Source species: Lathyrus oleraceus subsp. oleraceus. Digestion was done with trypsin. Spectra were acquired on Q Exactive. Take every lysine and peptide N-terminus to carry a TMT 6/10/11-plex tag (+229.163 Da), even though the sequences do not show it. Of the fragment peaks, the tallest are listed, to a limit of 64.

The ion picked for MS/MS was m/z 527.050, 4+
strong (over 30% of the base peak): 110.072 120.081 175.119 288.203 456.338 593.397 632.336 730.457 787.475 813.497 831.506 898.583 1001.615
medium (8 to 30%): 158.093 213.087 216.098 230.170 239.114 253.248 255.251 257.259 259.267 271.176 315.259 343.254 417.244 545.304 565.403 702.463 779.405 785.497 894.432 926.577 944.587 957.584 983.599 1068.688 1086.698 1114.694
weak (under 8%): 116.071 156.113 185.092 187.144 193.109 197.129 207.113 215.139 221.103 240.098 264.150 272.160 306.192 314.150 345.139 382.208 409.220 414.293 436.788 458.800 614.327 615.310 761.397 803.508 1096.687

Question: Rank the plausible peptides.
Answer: ILHHTIGLPDFSQELR (0.99)

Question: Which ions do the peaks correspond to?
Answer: 110.072 (imm(H)), 120.081 (imm(F)), 158.093 (y_1-NH3), 175.119 (y_1), 185.092 (int(PD-CO)), 187.144 (int(TI-CO)), 197.129 (int(TI-H2O)), 213.087 (int(PD)), 215.139 (int(TI)), 216.098 (int(SQ)), 221.103 (int(HT-H2O)), 230.170 (intact tag), 239.114 (int(HT)), 264.150 (y_4-H2O^2), 271.176 (y_2-NH3), 272.160 (int(TIG)), 288.203 (y_2), 315.259 (a_1), 343.254 (b_1), 345.139 (int(SQE)), 409.220 (int(HTIG)), 417.244 (y_3), 456.338 (b_2), 545.304 (y_4), 565.403 (a_3), 593.397 (b_3), 614.327 (y_5-H2O), 615.310 (y_5-NH3), 632.336 (y_5), 702.463 (a_4), 730.457 (b_4), 761.397 (y_6-H2O), 779.405 (y_6), 803.508 (a_5), 813.497 (b_5-H2O), 831.506 (b_5), 894.432 (y_7), 926.577 (b_6-H2O), 944.587 (b_6), 983.599 (b_7-H2O), 1001.615 (b_7), 1086.698 (a_8), 1096.687 (b_8-H2O), 1114.694 (b_8)

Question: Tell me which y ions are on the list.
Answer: y1, y2, y3, y4, y5, y6 and y7.

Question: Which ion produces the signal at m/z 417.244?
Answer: m/z 417.244 is labelled y_3, which refers to the last 3 residues (ELR), charge 1+.